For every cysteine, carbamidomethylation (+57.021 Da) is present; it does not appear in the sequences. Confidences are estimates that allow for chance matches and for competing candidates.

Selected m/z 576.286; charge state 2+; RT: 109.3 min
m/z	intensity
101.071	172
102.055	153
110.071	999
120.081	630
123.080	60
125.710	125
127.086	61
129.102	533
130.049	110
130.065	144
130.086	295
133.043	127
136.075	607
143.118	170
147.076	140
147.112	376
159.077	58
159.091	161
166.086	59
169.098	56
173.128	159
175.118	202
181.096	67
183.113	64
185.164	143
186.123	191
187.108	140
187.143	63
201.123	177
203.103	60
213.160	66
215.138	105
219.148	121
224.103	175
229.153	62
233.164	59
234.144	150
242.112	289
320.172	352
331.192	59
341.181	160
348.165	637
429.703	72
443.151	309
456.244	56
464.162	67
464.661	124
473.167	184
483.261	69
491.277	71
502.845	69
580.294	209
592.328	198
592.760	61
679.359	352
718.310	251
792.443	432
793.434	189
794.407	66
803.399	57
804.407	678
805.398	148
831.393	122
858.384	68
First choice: Q(-nh3)VHPDTGISSK
Confidence: medium
Neutral mass: 1150.557 Da
Identified fragments:
| m/z | ion |
|---|---|
| 110.071 | immonium H |
| 129.102 | y1-H2O |
| 130.086 | y1-NH3 |
| 147.112 | y1 |
| 183.113 | a2 |
| 234.144 | y2 |
| 320.172 | a3 |
| 348.165 | b3 |
| 491.277 | y5 |
| 592.328 | y6 |
| 718.310 | b7 |
| 803.399 | a8 |
| 804.407 | y8 |
| 831.393 | b8 |

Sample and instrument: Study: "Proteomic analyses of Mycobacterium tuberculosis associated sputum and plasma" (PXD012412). Species listed for the study: Mycobacterium tuberculosis and Homo sapiens. Recorded for this sample: extract: FASP tryptic digest. Digest: trypsin. Peptides were fragmented with HCD and the spectra were recorded on Q Exactive.